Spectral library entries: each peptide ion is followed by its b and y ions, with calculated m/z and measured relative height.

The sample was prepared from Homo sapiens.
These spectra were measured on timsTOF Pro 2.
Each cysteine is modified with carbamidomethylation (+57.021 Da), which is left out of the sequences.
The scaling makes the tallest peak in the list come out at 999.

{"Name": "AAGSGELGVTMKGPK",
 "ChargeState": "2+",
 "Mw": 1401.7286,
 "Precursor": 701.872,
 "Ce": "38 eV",
 "peak_mz": [930.544,244.166,1116.608,817.460,473.199,429.282,1260.662,1059.587,560.323,301.187,661.370,760.439],
 "i": [999,959,837,770,716,702,688,675,500,338,310,135],
 "ann": ["y9+","y2+","y11+","y8+","b6+","y4+","y13+","y10+","y5+","y3+","y6+","y7+"]}

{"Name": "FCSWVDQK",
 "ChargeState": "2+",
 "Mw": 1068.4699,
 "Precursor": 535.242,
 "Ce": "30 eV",
 "peak_mz": [675.346,390.198,762.378,489.267,922.409,275.171,581.218],
 "i": [999,968,845,584,584,307,169],
 "ann": ["y5+","y3+","y6+","y4+","y7+","y2+","b4+"]}

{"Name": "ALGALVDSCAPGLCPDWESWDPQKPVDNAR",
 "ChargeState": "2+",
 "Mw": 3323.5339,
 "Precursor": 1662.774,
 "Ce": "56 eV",
 "peak_mz": [360.199,958.466,1024.553,1139.580,1597.735],
 "i": [999,674,558,534,256],
 "ann": ["y3+","b10+","y9+","y10+","b16+"]}

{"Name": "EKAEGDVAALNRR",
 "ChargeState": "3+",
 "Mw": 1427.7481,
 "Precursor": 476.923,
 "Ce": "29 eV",
 "peak_mz": [586.313,550.794,400.248,486.273,350.714,650.360,629.384,329.182,315.196,445.263,258.145,457.762,558.347,436.211,700.421,515.246,971.538,223.135,630.273,799.490,458.225,1100.581,914.517,627.826,331.220,800.378,729.341],
 "i": [999,536,515,514,150,118,70,61,55,50,48,41,39,36,35,35,24,23,22,22,21,18,14,12,6,6,5],
 "ann": ["y11++","y10++","y7++","y9++","y6++","y12++","y5+","b3+","y5++","y3+","b2+","y8++","y4+","b9++","y6+","b5+","y9+","y3++","b6+","y7+","b4+","y10+","y8+","b12++","y2+","b8+","b7+"]}

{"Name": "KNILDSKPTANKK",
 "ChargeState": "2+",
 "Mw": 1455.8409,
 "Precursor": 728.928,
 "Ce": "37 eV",
 "peak_mz": [469.313,243.145,658.388,988.542,799.467,1101.626,356.229,873.515,1182.648,1328.753,584.340,1214.710],
 "i": [999,388,359,206,200,153,147,141,141,129,59,59],
 "ann": ["b4+","b2+","y6+","y9+","b7+","y10+","b3+","y8+","b11+","y12+","b5+","y11+"]}

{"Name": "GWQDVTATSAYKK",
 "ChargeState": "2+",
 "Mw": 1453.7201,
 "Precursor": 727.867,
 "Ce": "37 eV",
 "peak_mz": [869.473,697.388,1083.568,768.425,1308.622,509.308,244.108,372.167,1211.627,687.310,968.541,275.208,487.194,596.340,586.262,438.271],
 "i": [999,801,503,480,420,366,359,359,343,336,267,259,183,175,84,76],
 "ann": ["y8+","y6+","y10+","y7+","b12+","y4+","b2+","b3+","y11+","b6+","y9+","y2+","b4+","y5+","b5+","y3+"]}

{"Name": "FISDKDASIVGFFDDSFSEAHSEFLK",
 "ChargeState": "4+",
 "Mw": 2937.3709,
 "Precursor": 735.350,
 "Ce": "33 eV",
 "peak_mz": [931.915,1117.026,829.870,524.259,348.192,416.222,977.494,756.336,1047.510,597.793,981.449,623.340,260.197,698.823,1076.562,1280.652,1133.584,1511.665,760.399,261.160,489.251,864.410,641.309,1396.638,536.308,1081.507,1174.540,1194.579,1281.611,831.436,407.265,960.479,903.404,1396.640],
 "i": [999,843,715,614,605,605,596,504,495,486,477,467,440,440,431,422,403,403,394,376,376,376,339,339,330,247,247,238,229,202,183,183,137,110],
 "ann": ["y16++","y20++","y14++","y9++","b3+","y7++","b9+","y13++","y9+","y10++","y17++","y5+","y2+","y12++","b10+","b12+","b11+","y13+","y6+","b2+","b9++","b8+","y11++","y12+","y4+","y19++","y21++","y10+","y11+","y7+","y3+","y8+","y15++","b25++"]}

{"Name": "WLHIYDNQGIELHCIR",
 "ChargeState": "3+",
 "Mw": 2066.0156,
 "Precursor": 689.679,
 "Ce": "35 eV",
 "peak_mz": [564.267,535.756,942.447,884.433,759.362,448.234,437.230,815.904,293.150,827.419,470.755,585.293,828.404,550.314,698.377,997.525],
 "i": [999,789,777,740,679,654,641,579,567,407,370,284,284,123,123,123],
 "ann": ["b9++","b8++","b7+","y14++","y12++","y3+","b3+","y13++","y4++","y6+","y7++","y4+","b6+","b4+","y5+","y8+"]}

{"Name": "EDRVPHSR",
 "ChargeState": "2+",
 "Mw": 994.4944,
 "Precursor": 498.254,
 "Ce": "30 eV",
 "peak_mz": [500.246,496.263,821.390,401.178,595.331,597.299],
 "i": [999,899,762,687,487,462],
 "ann": ["b4+","y4+","b7+","b3+","y5+","b5+"]}

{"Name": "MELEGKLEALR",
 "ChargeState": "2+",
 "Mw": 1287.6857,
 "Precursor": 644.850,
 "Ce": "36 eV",
 "peak_mz": [1028.610,601.367,261.090,786.483,359.240,488.283,729.462,374.174,915.526,1157.652],
 "i": [999,911,551,471,440,431,408,288,208,192],
 "ann": ["y9+","y5+","b2+","y7+","y3+","y4+","y6+","b3+","y8+","y10+"]}

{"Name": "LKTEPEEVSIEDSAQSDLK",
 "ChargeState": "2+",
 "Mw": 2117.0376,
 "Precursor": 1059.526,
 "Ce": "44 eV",
 "peak_mz": [926.483,472.277,748.384,462.256,992.453,1646.776],
 "i": [999,838,709,596,387,354],
 "ann": ["b8+","b4+","y7+","y4+","y9+","y15+"]}